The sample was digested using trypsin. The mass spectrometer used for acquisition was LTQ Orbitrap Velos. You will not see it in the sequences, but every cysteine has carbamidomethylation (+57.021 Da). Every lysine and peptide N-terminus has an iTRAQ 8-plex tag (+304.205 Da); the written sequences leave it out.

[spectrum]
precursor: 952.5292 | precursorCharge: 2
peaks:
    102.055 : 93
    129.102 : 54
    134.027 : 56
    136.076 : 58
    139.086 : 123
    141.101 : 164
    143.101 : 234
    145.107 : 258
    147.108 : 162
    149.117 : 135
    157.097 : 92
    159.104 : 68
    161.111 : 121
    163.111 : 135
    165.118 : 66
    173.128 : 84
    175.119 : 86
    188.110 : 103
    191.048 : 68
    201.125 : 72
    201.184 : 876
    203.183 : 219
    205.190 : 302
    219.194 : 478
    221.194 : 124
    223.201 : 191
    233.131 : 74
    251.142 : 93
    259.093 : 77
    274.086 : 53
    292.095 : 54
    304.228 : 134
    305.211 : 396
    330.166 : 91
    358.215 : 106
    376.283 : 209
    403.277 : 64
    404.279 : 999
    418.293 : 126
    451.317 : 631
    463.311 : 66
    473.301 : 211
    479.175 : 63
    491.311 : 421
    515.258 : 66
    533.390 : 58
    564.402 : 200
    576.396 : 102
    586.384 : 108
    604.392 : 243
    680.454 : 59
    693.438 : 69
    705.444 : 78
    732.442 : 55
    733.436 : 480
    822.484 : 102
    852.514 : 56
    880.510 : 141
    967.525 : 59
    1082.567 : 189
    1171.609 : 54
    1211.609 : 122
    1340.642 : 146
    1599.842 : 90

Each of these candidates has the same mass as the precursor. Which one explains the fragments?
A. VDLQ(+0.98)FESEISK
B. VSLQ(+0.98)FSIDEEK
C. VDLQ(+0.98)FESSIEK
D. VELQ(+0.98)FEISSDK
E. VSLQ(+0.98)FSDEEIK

E, which is VSLQ(+0.98)FSDEEIK. Ion matches (b and y): 2 for A, 8 for B, 4 for C, 2 for D and 14 for E.

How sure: 99%
Fragment annotation:
mz,ion
102.055,imm. E
259.093,int. EE
305.211,intact tag
330.166,int. SLQ(+0.98)
376.283,a(1)
404.279,b(1)
451.317,y(1)
463.311,a(2)
473.301,b(2)-H2O
479.175,int. Q(+0.98)FSD
491.311,b(2)
564.402,y(2)
576.396,a(3)
586.384,b(3)-H2O
604.392,b(3)
693.438,y(3)
705.444,a(4)
733.436,b(4)
822.484,y(4)
852.514,a(5)
880.510,b(5)
967.525,b(6)
1082.567,b(7)
1171.609,y(7)
1211.609,b(8)
1340.642,b(9)